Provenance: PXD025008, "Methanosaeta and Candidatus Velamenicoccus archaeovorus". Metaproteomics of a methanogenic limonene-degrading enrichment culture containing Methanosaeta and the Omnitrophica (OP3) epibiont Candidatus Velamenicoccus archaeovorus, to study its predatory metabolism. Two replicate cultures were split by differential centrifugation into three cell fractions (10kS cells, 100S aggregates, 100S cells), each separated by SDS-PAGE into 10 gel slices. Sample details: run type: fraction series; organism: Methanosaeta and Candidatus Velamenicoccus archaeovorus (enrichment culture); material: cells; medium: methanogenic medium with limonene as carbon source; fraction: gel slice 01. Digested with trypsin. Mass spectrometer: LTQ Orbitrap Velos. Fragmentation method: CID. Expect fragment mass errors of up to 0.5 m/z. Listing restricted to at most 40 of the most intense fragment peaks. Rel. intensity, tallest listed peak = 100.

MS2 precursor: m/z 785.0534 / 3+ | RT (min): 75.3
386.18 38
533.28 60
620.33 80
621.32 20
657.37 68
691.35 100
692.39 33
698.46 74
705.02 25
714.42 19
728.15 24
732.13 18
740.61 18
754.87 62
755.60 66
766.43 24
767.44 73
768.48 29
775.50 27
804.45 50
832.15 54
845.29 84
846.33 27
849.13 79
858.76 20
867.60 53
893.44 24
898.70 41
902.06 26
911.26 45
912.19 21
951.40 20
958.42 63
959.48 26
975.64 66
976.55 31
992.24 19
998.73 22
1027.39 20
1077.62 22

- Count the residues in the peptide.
  22 residues long.

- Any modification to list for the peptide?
  Modifications to report: none.

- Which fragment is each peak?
  386.18 [y3] | 533.28 [y4] | 620.33 [y5] | 691.35 [y6] | 804.45 [y7] | 951.40 [y8] | 698.46 [y13++] | 754.87 [y14++] | 849.13 [y16++] | 898.70 [y17++] | 657.37 [b6] | 714.42 [b7] | 845.29 [b8] | 958.42 [b9] | 775.50 [b15++] | 832.15 [b16++] | 867.60 [b17++] | 911.26 [b18++] | 766.43 [b15-H2O++] | 902.06 [b18-H2O++] | 975.64 [b19-H2O++] | 621.32 [y5 13C] | 692.39 [y6 13C] | 846.33 [b8 13C] | 959.48 [b9 13C]

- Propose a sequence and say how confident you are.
  #1 ITDDLVGMLSGEGNFLASFPNR (0.99)

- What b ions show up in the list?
  b6, b7, b8, b9, b15, b16, b17 and b18.